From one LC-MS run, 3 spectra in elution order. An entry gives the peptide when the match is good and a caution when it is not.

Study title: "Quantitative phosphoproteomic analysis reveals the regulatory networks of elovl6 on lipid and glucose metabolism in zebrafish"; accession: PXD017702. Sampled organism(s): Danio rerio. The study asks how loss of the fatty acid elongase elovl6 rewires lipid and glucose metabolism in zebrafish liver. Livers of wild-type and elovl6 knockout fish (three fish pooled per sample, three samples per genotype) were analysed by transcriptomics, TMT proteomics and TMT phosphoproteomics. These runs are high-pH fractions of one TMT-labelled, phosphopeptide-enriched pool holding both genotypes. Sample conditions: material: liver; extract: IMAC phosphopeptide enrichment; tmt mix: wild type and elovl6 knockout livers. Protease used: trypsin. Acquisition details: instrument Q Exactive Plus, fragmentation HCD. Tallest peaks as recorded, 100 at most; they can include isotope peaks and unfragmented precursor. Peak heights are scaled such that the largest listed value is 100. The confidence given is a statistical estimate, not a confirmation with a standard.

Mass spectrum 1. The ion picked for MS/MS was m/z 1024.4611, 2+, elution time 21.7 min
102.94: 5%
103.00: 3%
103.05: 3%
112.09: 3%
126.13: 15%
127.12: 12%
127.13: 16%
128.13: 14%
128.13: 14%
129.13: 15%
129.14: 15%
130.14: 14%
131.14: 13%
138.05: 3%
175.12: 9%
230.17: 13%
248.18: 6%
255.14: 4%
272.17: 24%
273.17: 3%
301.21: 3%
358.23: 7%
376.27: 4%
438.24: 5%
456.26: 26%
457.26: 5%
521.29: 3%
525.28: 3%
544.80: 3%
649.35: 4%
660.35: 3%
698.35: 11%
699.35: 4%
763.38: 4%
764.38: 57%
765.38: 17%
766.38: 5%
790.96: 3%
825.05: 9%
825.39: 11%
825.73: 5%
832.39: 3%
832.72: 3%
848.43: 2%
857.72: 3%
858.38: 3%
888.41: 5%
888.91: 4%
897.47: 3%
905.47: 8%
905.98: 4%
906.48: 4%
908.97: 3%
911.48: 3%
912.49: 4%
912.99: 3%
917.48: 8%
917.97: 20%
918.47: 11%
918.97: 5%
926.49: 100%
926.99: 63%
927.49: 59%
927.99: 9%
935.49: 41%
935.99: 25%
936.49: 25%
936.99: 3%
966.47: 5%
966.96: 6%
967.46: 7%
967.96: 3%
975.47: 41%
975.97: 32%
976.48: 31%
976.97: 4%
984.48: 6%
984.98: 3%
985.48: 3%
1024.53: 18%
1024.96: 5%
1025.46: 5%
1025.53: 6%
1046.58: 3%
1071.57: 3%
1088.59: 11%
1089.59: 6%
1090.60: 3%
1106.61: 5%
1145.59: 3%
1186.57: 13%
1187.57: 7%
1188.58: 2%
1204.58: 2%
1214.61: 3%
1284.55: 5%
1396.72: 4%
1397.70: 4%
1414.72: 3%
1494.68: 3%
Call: (+229.16)-QYQDPQRS(+79.97)LS(+79.97)PSPR (75%); else (+229.16)-QYQDPQRS(+79.97)LSPS(+79.97)PR (20%)
The doubt is over which residue is modified.
Fragment annotation for the leading candidate:
175.12,y1 +R
272.17,y2 +P
456.26,y4 +PS
1284.55,y10
358.23,b1 +(+229.16)-Q
521.29,b2 +Y
649.35,b3 +Q
764.38,b4 +D
1145.59,b7 +PQR
255.14,y2-NH3
438.24,y4-H2O
525.28,y5-H3PO4
1186.57,y10-H3PO4
1214.61,b8-H3PO4
1494.68,b10-H3PO4
975.47,p-H3PO4++
112.09,Imm-R-NH3
230.17,intact tag
126.13,reporter ion
127.12,reporter ion
127.13,reporter ion
128.13,reporter ion
128.13,reporter ion
129.13,reporter ion
129.14,reporter ion
130.14,reporter ion
131.14,reporter ion
273.17,y2 13C
457.26,y4 13C
765.38,b4 13C
766.38,b4 13C2
975.97,p-H3PO4++ 13C
976.48,p-H3PO4++ 13C2
976.97,p-H3PO4++ 13C3
1187.57,y10-H3PO4 13C
1188.58,y10-H3PO4 13C2

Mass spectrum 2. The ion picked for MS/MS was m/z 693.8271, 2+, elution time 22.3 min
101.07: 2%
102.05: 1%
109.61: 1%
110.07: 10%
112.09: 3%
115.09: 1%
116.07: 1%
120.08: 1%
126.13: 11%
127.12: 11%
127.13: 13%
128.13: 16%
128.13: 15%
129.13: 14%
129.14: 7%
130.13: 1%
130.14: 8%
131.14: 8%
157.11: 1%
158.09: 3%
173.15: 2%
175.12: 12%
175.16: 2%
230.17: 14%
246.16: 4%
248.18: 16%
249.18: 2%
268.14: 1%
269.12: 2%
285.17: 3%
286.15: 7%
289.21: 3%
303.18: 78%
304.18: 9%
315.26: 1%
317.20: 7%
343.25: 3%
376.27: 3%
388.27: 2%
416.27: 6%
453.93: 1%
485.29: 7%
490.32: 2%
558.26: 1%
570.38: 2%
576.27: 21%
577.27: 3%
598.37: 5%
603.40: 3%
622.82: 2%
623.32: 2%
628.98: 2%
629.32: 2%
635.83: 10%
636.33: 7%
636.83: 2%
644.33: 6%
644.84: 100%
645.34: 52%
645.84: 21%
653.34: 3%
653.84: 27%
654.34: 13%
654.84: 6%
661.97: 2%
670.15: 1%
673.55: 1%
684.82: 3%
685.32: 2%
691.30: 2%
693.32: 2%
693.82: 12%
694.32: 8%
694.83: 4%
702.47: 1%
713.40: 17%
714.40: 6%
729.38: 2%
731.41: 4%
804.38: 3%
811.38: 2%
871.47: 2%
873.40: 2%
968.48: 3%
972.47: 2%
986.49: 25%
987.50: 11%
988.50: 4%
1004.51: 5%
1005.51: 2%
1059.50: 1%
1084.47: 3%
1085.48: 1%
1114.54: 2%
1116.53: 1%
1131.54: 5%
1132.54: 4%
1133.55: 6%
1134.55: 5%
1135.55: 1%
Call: (+229.16)-SVS(+79.97)IDTGDQR (99%)
Share of listed intensity explained: 75%
Fragment annotation:
175.12,y1 +R
303.18,y2 +Q
576.27,y5 +TGD
691.30,y6 +D
804.38,y7 +I
317.20,b1 +(+229.16)-S
416.27,b2 +V
811.38,b5 +S(+79.97)ID
1084.47,b8 +TGD
157.11,y1-H2O
158.09,y1-NH3
285.17,y2-H2O
286.15,y2-NH3
558.26,y5-H2O
873.40,y8-H3PO4
972.47,y9-H3PO4
485.29,b3-H3PO4
598.37,b4-H3PO4
713.40,b5-H3PO4
871.47,b7-H3PO4
986.49,b8-H3PO4
289.21,a1
388.27,a2
644.84,p-H3PO4++
684.82,p-H2O++
693.82,p++
101.07,Imm-Q
112.09,Imm-R-NH3
230.17,intact tag
126.13,reporter ion
127.12,reporter ion
127.13,reporter ion
128.13,reporter ion
128.13,reporter ion
129.13,reporter ion
129.14,reporter ion
130.13,reporter ion
130.14,reporter ion
131.14,reporter ion
304.18,y2 13C
577.27,y5 13C
645.34,p-H3PO4++ 13C
645.84,p-H3PO4++ 13C2
685.32,p-H2O++ 13C
694.32,p++ 13C
694.83,p++ 13C2
714.40,b5-H3PO4 13C
987.50,b8-H3PO4 13C
988.50,b8-H3PO4 13C2
1085.48,b8 13C

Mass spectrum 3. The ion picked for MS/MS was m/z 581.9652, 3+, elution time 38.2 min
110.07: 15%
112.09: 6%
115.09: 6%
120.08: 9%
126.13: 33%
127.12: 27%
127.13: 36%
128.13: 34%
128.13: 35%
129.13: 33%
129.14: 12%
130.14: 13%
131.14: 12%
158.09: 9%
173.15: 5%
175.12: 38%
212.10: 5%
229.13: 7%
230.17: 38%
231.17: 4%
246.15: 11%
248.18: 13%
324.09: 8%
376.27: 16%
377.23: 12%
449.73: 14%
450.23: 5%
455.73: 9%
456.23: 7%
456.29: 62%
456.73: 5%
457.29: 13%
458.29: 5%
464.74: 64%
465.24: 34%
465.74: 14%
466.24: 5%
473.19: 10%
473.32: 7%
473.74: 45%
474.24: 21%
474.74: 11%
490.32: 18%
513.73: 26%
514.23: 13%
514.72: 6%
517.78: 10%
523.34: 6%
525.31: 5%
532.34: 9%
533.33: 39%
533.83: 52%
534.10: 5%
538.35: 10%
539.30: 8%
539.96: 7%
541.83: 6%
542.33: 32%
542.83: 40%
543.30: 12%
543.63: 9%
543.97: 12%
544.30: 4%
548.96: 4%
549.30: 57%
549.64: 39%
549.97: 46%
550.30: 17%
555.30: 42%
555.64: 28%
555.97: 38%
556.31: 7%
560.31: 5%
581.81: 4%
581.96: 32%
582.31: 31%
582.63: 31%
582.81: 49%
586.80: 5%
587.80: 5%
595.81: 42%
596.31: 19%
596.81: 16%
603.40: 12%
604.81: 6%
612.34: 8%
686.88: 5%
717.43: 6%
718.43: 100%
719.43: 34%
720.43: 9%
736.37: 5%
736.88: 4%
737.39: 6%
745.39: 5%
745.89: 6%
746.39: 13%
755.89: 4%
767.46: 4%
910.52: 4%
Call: (+229.16)-FLLDC(+57.02)RSS(+79.97)PLAR (90%); else (+229.16)-FLLDC(+57.02)RS(+79.97)SPLAR (10%)
The doubt is over which residue is modified.
Share of listed intensity explained: 58%
Fragment annotation for the leading candidate:
175.12,y1 +R
246.15,y2 +A
456.29,y4 +PL
513.73,y8++
377.23,b1 +(+229.16)-F
490.32,b2 +L
603.40,b3 +L
718.43,b4 +D
517.78,b6++ +C(+57.02)R
158.09,y1-NH3
229.13,y2-NH3
525.31,y5-H3PO4
612.34,y6-H3PO4
464.74,y8-H3PO4++
595.81,b8-H3PO4++
549.30,p-H3PO4+++
581.96,p+++
112.09,Imm-R-NH3
120.08,Imm-F
230.17,intact tag
126.13,reporter ion
127.12,reporter ion
127.13,reporter ion
128.13,reporter ion
128.13,reporter ion
129.13,reporter ion
129.14,reporter ion
130.14,reporter ion
131.14,reporter ion
231.17,intact tag 13C
457.29,y4 13C
458.29,y4 13C2
465.24,y8-H3PO4++ 13C
465.74,y8-H3PO4++ 13C2
466.24,y8-H3PO4++ 13C3
514.23,y8++ 13C
514.72,y8++ 13C2
549.64,p-H3PO4+++ 13C
549.97,p-H3PO4+++ 13C2
550.30,p-H3PO4+++ 13C3
596.31,b8-H3PO4++ 13C
596.81,b8-H3PO4++ 13C2
719.43,b4 13C
720.43,b4 13C2